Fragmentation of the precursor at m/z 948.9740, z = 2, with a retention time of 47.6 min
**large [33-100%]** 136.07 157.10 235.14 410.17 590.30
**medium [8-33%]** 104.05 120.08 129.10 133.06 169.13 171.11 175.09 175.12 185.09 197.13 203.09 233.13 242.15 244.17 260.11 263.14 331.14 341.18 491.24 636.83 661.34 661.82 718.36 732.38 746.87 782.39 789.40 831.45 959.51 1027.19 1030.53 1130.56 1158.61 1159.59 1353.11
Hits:
  GLAPGGHAAVGAAQGGYGAMAL	0.99
PTMs: none; Calculated monoisotopic mass: 1895.9312 Da; Matched intensity: 56%; Protein: MPT51/MPB51 antigen (mpt51, P9WQN7); Location: 133-154; Observed mass: 1895.933 Da; Specificity: one end was not made by the enzyme; Order not shown by the fragments: G1-L2, P4-H7, G11-A12, A13-Q14, M20-L22
Annotated peaks:
immonium Y: 136.07
b7: 590.30
int(VG): 157.10
b14: 1158.61
int(VG-CO): 129.10
b16^2: 636.83
b10: 831.45
b17^2: 718.36
int(AM): 203.09
int(PGGHAA): 491.24
b9: 732.38
b12: 959.51
b18^2: 746.87
immonium M: 104.05
int(GAM): 260.11
b2: 171.11
int(AM-CO): 175.09
int(GAMA): 331.14
b19^2: 782.39
b8: 661.34
b3: 242.15

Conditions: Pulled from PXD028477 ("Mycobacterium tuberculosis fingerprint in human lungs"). The study covers Homo sapiens and Mycobacterium tuberculosis H37Rv. The sample: material: exhaled breath condensate; extract: total protein, trypsin digest. Digestion of the proteins employed trypsin. Note that the instrument was Q Exactive HF-X.